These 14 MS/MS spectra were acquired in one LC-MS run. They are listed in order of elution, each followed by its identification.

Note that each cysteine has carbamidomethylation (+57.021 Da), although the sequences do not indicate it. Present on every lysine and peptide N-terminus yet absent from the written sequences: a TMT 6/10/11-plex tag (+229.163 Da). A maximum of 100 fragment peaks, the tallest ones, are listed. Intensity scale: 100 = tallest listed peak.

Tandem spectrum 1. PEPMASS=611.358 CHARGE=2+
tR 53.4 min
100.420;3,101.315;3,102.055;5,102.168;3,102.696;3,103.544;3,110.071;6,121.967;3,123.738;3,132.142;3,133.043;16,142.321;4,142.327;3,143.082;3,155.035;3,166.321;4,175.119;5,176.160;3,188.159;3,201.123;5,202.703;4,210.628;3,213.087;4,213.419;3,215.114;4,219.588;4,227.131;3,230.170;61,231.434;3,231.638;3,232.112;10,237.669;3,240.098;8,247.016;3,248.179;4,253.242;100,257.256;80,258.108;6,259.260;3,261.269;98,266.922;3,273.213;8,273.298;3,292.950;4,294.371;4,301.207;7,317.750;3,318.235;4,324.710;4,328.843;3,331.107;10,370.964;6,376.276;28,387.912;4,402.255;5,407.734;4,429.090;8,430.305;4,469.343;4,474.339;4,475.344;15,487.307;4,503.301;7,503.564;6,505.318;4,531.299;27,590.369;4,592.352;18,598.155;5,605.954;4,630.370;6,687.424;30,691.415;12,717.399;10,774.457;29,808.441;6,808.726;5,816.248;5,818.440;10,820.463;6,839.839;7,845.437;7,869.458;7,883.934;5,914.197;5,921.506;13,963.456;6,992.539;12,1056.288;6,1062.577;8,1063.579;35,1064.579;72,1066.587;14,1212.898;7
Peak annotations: Imm-E 102.055, whole tag 230.170, a1+ 273.213, b1+ 301.207, y1+ 376.276, b2+ 402.255, y2-H2O+ 487.307, a3+ 503.301, y2+ 505.318, b3+ 531.299, y3+ 592.352, b4+ 630.370, y4+ 691.415, b5+ 717.399, y5+ 820.463, y6+ 921.506
Rank 1: ATEVSEK (90%)

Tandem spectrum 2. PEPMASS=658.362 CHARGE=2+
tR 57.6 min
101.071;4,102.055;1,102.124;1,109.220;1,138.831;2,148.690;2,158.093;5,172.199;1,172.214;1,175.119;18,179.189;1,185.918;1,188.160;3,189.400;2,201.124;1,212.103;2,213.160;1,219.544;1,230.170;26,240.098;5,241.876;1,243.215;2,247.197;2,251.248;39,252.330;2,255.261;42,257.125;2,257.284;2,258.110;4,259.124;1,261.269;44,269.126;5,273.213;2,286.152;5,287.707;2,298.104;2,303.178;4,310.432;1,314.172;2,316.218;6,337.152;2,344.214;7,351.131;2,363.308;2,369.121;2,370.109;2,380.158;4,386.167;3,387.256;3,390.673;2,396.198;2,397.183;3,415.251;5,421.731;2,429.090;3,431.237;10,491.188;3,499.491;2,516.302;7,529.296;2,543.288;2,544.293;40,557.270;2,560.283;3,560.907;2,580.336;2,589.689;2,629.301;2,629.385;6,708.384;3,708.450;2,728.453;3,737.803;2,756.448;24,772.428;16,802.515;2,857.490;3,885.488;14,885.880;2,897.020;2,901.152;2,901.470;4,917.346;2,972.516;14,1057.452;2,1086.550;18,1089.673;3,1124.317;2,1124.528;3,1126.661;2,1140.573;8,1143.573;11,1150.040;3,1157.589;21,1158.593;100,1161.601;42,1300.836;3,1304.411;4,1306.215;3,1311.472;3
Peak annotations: Imm-Q 101.071, Imm-E 102.055, y1-NH3+ 158.093, y1+ 175.119, whole tag 230.170, y2-NH3+ 286.152, y2+ 303.178, int. AEL 314.172, a1+ 316.218, b1+ 344.214, int. EQQ 386.167, a2+ 387.256, b2+ 415.251, y3+ 431.237, a3+ 516.302, b3+ 544.293, y4+ 560.283, a5+ 728.453, b5+ 756.448, y6+ 772.428, a6+ 857.490, b6+ 885.488, y7+ 901.470, y8+ 972.516
Rank 1: NAELVEQQR (99%)

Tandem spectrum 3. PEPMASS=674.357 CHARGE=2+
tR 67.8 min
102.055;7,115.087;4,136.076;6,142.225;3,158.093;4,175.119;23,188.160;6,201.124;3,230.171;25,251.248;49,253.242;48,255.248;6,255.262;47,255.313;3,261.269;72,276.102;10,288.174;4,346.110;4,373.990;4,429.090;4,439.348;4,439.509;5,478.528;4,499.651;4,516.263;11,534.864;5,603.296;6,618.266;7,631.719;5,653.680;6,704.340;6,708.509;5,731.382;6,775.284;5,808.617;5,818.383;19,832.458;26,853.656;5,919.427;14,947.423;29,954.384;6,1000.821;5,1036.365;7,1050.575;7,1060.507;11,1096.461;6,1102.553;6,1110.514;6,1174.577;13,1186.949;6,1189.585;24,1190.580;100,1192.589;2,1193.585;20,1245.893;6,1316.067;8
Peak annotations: Imm-E 102.055, y1-NH3+ 158.093, y1+ 175.119, whole tag 230.171, b3+ 516.263, b4+ 603.296, b5+ 704.340, b6+ 818.383, y7+ 832.458, a7+ 919.427, b7+ 947.423, b8+ 1060.507
Rank 1: GNDSTNELIR (99%)

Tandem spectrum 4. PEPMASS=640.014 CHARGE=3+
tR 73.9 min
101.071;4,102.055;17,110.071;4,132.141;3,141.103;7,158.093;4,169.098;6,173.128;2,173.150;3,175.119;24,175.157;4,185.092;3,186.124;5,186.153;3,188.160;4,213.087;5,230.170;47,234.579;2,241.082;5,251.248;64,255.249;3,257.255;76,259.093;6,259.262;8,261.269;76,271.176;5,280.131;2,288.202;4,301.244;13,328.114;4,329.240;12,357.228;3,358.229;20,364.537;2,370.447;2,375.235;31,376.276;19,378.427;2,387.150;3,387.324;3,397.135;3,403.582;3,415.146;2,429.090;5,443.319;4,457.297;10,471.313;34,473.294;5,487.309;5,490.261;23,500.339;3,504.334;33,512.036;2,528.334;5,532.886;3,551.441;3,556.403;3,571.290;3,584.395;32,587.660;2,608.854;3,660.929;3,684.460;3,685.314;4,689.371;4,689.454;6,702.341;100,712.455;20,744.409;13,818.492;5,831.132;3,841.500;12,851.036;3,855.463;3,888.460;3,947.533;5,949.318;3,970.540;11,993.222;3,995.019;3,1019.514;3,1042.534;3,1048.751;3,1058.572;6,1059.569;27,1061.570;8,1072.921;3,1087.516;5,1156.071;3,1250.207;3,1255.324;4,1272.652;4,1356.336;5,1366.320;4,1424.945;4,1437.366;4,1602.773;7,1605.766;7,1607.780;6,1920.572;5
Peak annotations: Imm-Q 101.071, y1-NH3+ 158.093, y1+ 175.119, whole tag 230.170, y2-NH3+ 271.176, y2+ 288.202, a1+ 301.244, int. DPD 328.114, b1+ 329.240, y3-H2O+ 357.228, y3+ 375.235, int. PDDS 415.146, b2+ 457.297, y4+ 490.261, a3+ 500.339, b3+ 528.334, b7++ 608.854, y6-NH3+ 685.314, int. TDKD 689.371, y6+ 702.341, b5+ 744.409
Rank 1: VQATDKDPDDSIR (99%)

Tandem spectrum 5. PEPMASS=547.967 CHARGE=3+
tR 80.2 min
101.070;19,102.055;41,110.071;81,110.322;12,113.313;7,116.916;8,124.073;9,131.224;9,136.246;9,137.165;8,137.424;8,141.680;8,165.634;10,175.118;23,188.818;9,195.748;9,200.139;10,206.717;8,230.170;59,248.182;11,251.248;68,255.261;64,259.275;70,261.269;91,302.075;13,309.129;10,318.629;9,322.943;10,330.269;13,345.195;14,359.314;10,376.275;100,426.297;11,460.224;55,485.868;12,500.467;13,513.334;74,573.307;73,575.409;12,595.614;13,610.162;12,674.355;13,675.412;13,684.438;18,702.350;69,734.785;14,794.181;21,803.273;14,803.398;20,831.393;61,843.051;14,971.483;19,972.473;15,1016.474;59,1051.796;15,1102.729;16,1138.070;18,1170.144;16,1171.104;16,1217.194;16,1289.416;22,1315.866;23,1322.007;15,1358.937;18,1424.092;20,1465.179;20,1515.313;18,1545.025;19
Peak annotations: Imm-Q 101.070, Imm-E 102.055, Imm-H 110.071, whole tag 230.170, b1+ 345.195, y1+ 376.275, b2+ 460.224, y2+ 513.334, b3+ 573.307, a4+ 674.355, b4+ 702.350, a5+ 803.398, b5+ 831.393, b7+ 1016.474
Rank 1: DDLEEQGIHK (99%)

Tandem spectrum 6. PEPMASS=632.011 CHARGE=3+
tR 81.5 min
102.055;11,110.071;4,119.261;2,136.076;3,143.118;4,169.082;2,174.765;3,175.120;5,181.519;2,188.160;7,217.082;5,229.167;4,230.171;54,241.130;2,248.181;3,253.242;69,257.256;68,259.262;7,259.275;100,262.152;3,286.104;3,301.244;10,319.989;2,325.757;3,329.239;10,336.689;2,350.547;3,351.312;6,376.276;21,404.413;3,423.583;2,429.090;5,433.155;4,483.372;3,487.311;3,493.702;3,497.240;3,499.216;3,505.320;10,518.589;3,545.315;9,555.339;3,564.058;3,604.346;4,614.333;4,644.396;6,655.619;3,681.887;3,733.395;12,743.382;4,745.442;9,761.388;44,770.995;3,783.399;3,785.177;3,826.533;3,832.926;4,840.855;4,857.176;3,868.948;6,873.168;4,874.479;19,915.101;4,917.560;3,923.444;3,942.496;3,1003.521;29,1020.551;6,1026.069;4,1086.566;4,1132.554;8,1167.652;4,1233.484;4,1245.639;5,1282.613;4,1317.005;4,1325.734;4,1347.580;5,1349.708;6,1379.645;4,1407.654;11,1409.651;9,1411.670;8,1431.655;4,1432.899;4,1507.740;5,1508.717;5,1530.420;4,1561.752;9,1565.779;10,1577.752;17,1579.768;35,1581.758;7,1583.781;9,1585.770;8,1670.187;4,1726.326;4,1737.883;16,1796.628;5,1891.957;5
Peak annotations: Imm-E 102.055, whole tag 230.171, a1+ 301.244, b1+ 329.239, y1+ 376.276, int. SESE 433.155, y2-H2O+ 487.311, y2+ 505.320, b3+ 545.315, b4-H2O+ 614.333, y3-NH3+ 644.396, a5+ 733.395, b5-H2O+ 743.382, y4-NH3+ 745.442, b5+ 761.388, y11++ 783.399, b6+ 874.479, b7+ 1003.521, y6+ 1020.551, b8+ 1132.554, y8-NH3+ 1245.639, y9+ 1349.708, y11+ 1565.779
Rank 1: VSESELEETREK (99%)

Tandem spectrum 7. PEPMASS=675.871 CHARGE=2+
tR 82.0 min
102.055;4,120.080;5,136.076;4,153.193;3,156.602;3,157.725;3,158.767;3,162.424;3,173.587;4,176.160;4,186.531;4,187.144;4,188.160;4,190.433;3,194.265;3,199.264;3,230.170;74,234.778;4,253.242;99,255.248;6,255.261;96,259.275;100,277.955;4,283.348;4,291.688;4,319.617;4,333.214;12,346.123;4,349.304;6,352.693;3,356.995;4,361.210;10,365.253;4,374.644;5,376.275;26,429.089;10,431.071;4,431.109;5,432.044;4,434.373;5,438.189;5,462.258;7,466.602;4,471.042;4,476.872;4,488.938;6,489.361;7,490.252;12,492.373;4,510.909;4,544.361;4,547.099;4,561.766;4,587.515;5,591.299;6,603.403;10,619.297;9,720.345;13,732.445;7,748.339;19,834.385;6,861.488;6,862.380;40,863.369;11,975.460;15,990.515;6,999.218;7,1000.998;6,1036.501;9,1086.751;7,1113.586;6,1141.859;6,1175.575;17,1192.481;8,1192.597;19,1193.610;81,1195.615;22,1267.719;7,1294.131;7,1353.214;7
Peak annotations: Imm-E 102.055, whole tag 230.170, a1+ 333.214, b1+ 361.210, y1+ 376.275, a2+ 462.258, y2+ 489.361, b2+ 490.252, a3+ 591.299, y3+ 603.403, b3+ 619.297, a4+ 720.345, y4+ 732.445, b4+ 748.339, a5+ 834.385, y5+ 861.488, b5+ 862.380, b6+ 975.460
Rank 1: MEEENIK (99%)

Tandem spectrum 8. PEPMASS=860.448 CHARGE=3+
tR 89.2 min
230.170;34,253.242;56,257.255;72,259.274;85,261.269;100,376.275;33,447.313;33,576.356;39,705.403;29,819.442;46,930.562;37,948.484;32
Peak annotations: whole tag 230.170, y1+ 376.275, y2+ 447.313, y3+ 576.356, y4+ 705.403, y5+ 819.442, b4+ 930.562, y6+ 948.484
Rank 1: KIDDVEESEQENEEAK (90%)

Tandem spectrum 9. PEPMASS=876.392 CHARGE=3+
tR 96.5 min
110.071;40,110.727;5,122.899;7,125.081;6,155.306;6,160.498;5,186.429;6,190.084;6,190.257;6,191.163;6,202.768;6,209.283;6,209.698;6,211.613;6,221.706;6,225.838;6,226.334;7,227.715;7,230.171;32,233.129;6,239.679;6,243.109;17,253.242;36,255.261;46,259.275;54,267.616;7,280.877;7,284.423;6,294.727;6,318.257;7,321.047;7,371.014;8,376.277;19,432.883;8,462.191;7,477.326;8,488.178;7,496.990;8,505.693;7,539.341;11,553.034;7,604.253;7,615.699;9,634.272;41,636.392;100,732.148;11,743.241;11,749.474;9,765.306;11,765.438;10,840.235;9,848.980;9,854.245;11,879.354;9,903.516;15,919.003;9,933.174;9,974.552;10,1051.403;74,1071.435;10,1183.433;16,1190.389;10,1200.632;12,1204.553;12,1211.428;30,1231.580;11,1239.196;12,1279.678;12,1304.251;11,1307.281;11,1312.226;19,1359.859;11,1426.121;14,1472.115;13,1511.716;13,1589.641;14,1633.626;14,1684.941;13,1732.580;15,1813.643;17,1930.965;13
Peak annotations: Imm-H 110.071, whole tag 230.171, y1+ 376.277, y2+ 539.341, b3+ 634.272, y3+ 636.392, y4+ 749.474, b4+ 765.306, b5+ 879.354, b7+ 1051.403, a8+ 1183.433, b8+ 1211.428, y9+ 1279.678
Rank 1: CEDMNGDCHGDQETLPYK (99%)

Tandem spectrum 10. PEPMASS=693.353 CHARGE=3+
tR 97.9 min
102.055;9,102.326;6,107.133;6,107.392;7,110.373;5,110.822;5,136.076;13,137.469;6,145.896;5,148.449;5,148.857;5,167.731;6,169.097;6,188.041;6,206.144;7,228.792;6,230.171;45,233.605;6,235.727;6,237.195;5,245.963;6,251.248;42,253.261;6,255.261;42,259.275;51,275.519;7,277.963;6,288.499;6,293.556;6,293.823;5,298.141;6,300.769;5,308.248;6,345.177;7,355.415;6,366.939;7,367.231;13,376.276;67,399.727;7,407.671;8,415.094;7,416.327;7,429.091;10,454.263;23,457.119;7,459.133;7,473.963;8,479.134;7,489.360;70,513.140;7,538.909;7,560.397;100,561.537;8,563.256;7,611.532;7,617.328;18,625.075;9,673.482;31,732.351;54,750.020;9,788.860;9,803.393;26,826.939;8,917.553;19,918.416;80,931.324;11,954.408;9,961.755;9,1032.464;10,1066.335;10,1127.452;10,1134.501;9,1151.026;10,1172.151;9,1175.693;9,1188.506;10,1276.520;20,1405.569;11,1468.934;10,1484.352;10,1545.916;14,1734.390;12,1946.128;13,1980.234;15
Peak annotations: Imm-E 102.055, Imm-Y 136.076, whole tag 230.171, b1+ 367.231, y1+ 376.276, b2+ 454.263, y2+ 489.360, y3+ 560.397, b3+ 617.328, y4+ 673.482, b4+ 732.351, b5+ 803.393, y6+ 917.553, b6+ 918.416, b7+ 1032.464, b9+ 1276.520, b10+ 1405.569
Rank 1: HSYDADNEDELALK (99%)

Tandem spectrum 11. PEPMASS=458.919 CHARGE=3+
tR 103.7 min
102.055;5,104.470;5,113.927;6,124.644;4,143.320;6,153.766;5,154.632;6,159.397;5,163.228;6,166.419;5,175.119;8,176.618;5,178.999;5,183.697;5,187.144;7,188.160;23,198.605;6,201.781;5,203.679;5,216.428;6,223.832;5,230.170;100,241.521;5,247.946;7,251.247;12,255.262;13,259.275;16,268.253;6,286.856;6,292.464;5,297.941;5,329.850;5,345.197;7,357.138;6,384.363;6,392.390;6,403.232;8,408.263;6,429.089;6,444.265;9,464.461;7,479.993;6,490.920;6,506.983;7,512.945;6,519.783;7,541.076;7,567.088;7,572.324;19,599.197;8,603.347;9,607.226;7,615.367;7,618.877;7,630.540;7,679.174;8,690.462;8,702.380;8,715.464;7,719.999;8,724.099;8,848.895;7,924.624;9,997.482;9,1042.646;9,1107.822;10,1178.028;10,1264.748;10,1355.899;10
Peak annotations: Imm-E 102.055, y1+ 175.119, whole tag 230.170, b1+ 345.197, y3+ 403.232, b2+ 444.265, b4+ 572.324, y5+ 603.347
Rank 1: DVAGAESLVER (90%)

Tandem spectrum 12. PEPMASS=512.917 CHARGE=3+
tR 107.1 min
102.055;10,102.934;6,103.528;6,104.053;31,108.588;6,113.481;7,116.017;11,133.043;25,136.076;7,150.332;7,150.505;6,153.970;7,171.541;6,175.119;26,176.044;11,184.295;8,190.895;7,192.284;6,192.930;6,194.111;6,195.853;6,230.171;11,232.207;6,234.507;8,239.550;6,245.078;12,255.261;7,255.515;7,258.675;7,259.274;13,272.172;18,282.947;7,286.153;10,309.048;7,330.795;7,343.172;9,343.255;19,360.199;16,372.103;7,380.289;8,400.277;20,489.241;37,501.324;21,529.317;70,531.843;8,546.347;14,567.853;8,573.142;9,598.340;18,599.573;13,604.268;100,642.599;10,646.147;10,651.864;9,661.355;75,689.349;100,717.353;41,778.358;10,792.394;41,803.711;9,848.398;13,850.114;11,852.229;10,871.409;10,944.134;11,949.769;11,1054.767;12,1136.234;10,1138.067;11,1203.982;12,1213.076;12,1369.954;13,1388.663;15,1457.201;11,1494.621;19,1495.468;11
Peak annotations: Imm-E 102.055, Imm-M 104.053, Imm-C(cam) 133.043, y1+ 175.119, whole tag 230.171, int. DE 245.078, y2-NH3+ 286.153, y3-NH3+ 343.172, b1+ 343.255, y3+ 360.199, b2+ 400.277, y4+ 489.241, a3+ 501.324, b3+ 529.317, y5+ 604.268, a4+ 661.355, b4+ 689.349, y6+ 717.353, y7+ 848.398
Rank 1: IGECMLDEGQR (99%)

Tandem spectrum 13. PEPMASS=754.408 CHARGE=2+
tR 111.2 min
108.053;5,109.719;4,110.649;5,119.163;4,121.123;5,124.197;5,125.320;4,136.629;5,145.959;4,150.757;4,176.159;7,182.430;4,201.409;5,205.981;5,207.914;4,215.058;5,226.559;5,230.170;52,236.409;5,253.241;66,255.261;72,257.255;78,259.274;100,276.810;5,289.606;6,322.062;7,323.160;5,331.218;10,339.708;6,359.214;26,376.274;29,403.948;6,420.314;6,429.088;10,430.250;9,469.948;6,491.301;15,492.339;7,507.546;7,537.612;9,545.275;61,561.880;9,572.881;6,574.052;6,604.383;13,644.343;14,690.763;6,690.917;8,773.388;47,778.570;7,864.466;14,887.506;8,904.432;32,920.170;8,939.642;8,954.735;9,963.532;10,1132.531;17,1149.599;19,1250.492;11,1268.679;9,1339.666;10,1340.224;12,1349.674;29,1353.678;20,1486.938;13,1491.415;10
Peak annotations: whole tag 230.170, a1+ 331.218, b1+ 359.214, y1+ 376.274, b2+ 430.250, y2+ 491.301, b3+ 545.275, y3+ 604.383, b4+ 644.343, b5+ 773.388, y5+ 864.466, b6+ 904.432, y6+ 963.532, b8+ 1132.531, y8+ 1149.599
Rank 1: EADVEMIDK (99%)

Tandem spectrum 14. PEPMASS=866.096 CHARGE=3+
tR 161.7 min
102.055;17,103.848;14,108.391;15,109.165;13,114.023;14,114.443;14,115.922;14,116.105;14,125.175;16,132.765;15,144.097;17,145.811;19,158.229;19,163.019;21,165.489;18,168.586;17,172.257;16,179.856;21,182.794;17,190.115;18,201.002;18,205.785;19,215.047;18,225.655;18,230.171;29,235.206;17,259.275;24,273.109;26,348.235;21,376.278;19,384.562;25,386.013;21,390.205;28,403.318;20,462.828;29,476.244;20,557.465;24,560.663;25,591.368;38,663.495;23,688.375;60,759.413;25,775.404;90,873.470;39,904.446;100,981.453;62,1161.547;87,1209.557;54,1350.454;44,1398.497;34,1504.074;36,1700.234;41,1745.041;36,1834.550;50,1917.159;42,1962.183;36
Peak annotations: Imm-E 102.055, whole tag 230.171, y1+ 376.278, y3+ 591.368, b4+ 688.375, b5+ 775.404, b6+ 904.446, y6+ 981.453, b8+ 1161.547, y8+ 1209.557
Rank 1: IDTESEQELLDIDDCSQK (90%)

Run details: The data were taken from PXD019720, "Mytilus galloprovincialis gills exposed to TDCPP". This one is from Mytilus galloprovincialis. Recorded for this sample: run type: fraction series; material: gills; mixed conditions: control, solvent control (acetone) and TDCPP 10 µg/L at 7 and 28 days; extract: high pH reversed-phase peptide fraction; fraction: fraction 1. Enzymatic digestion was performed using trypsin. Mass spectrometer used: LTQ Orbitrap Elite.